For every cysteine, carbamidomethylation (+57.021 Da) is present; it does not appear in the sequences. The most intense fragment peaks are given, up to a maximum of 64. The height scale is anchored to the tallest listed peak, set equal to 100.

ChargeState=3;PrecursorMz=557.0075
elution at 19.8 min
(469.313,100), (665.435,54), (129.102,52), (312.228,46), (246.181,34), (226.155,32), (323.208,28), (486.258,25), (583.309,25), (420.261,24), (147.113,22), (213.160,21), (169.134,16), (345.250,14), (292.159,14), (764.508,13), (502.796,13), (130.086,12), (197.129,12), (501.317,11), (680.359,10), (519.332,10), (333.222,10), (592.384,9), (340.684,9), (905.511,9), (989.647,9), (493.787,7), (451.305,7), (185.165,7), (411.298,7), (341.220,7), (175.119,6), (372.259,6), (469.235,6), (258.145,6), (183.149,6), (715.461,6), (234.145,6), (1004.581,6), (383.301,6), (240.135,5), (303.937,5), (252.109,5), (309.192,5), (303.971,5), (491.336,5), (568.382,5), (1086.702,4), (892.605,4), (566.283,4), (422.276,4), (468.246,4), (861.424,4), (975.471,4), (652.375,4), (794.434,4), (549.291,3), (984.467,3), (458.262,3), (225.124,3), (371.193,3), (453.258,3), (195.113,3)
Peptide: KPVPEEKPVPPVPKK
Probability: 0.60
Also possible: KPVPEEKPPVPVPKK [0.10]
Two adjacent residues could be the other way round.
Neutral mass: 1668.001 Da
Assignments under the best match:
147.113 → y1
372.259 → y3
568.382 → y5
665.435 → y6
333.222 → y6²⁺
764.508 → y7
989.647 → y9
226.155 → b2
422.276 → b4
680.359 → b6
340.684 → b6²⁺
905.511 → b8
453.258 → b8²⁺
1004.581 → b9
502.796 → b9²⁺
129.102 → y1-H2O
130.086 → y1-NH3
493.787 → b9-H2O²⁺
519.332 → PPVPK internal

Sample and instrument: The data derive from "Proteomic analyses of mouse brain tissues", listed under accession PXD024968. Sample from Mus musculus. The enzyme used for digestion was trypsin. MS instrument: Q Exactive HF | fragmentation: HCD.